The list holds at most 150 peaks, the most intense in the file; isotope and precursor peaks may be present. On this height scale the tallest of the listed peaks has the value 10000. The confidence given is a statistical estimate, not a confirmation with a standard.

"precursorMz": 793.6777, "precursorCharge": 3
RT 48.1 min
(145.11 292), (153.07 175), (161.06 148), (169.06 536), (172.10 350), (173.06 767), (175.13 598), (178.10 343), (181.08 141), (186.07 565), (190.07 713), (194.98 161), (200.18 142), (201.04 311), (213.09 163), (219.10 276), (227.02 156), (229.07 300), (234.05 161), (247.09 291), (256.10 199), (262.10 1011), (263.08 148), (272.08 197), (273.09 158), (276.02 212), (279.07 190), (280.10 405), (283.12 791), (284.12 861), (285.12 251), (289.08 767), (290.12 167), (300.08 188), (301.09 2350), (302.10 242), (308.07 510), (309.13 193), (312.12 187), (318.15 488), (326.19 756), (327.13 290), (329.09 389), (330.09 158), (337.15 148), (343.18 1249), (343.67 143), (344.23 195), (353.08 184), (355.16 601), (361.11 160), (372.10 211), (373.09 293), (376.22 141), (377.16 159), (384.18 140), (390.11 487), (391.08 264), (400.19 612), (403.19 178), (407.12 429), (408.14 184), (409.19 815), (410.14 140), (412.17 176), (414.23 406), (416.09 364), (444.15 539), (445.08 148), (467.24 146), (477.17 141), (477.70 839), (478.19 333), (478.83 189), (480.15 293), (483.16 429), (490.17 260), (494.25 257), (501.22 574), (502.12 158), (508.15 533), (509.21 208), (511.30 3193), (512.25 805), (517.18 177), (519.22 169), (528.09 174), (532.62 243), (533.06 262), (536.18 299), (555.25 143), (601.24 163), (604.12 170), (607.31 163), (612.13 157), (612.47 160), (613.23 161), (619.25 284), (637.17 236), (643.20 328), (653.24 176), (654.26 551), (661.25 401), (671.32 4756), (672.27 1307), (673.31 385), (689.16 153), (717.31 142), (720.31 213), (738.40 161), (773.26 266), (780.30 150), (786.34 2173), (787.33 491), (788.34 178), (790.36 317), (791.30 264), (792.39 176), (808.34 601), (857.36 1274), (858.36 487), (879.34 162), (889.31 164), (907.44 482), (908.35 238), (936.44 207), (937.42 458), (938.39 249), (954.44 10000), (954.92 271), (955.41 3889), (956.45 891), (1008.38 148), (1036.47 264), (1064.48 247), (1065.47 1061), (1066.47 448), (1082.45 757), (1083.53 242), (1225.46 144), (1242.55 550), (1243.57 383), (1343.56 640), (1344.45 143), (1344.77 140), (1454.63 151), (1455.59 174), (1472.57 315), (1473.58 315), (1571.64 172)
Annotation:
175.13	y(1)
343.18	y(3)
172.10	y(3)^2+
414.23	y(4)
511.30	y(5)
671.32	y(6)
786.34	y(7)
857.36	y(8)
954.44	y(9)
477.70	y(9)^2+
1082.45	y(10)
1242.55	y(11)
1343.56	y(12)
1472.57	y(13)
173.06	b(2)
301.09	b(3)
400.19	b(4)
501.22	b(5)
661.25	b(6)
808.34	b(7)
907.44	b(8)
1036.47	b(9)
229.07	y(2)-NH3
326.19	y(3)-NH3
494.25	y(5)-NH3
654.26	y(6)-NH3
936.44	y(9)-H2O
937.42	y(9)-NH3
1064.48	y(10)-H2O
1065.47	y(10)-NH3
283.12	b(3)-H2O
284.12	b(3)-NH3
483.16	b(5)-H2O
643.20	b(6)-H2O
790.36	b(7)-H2O
145.11	a(2)
502.12	b(5) M+1
512.25	y(5) M+1
787.33	y(7) M+1
858.36	y(8) M+1
908.35	b(8) M+1
938.39	y(9)-NH3 M+1
1066.47	y(10)-NH3 M+1
1083.53	y(10) M+1
1243.57	y(11) M+1
1344.45	y(12) M+1
1473.58	y(13) M+1
Proposed peptide: DGQVTC(+57.02)FVETC(+57.02)QPADC(+57.02)PAPAR - 0.99
Modifications: carbamidomethylation on C6, carbamidomethylation on C11 and carbamidomethylation on C16
Explained intensity: 58%
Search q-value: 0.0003
Order taken from the database: D1-G2, P19-A20

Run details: Cleavage enzyme: trypsin. MS2 fragmentation method: HCD. Low-resolution MS/MS; allow 0.5 m/z on fragment masses.